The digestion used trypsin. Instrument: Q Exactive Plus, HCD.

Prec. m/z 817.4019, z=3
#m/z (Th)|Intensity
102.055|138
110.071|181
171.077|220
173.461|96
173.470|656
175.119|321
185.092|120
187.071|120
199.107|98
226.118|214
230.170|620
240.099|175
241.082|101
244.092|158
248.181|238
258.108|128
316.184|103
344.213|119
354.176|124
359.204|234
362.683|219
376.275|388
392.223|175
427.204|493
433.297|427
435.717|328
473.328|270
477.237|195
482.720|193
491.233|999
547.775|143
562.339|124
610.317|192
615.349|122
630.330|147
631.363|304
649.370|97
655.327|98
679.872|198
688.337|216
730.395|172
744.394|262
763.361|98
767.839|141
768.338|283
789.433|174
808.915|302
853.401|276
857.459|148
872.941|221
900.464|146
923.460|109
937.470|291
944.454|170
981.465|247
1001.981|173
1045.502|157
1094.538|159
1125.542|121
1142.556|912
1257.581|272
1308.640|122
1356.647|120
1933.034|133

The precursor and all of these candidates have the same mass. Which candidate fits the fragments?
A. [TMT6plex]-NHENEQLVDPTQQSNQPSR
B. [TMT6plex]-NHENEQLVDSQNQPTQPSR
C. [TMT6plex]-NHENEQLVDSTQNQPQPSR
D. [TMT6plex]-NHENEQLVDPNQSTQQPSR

Selected: A, [TMT6plex]-NHENEQLVDPTQQSNQPSR. The counts of b and y ions that match are 18 for A, 15 for B, 15 for C and 16 for D.

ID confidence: confident, 99%
Peak annotations: 102.055 -> imm E | 110.071 -> imm H | 175.119 -> y1 | 185.092 -> internal PS | 199.107 -> internal PT | 226.118 -> internal QP | 230.170 -> tag ion | 240.099 -> internal EQ-H2O | 244.092 -> internal EN | 258.108 -> internal EQ | 344.213 -> b1 | 359.204 -> y3 | 362.683 -> b4++ | 427.204 -> b5++ | 482.720 -> b6-NH3++ | 491.233 -> b6++ | 547.775 -> b7++ | 610.317 -> b3 | 688.337 -> y6 | 853.401 -> b5 | 944.454 -> y8 | 981.465 -> b6 | 1045.502 -> y9 | 1094.538 -> b7 | 1142.556 -> y10 | 1257.581 -> y11 | 1308.640 -> b9 | 1356.647 -> y12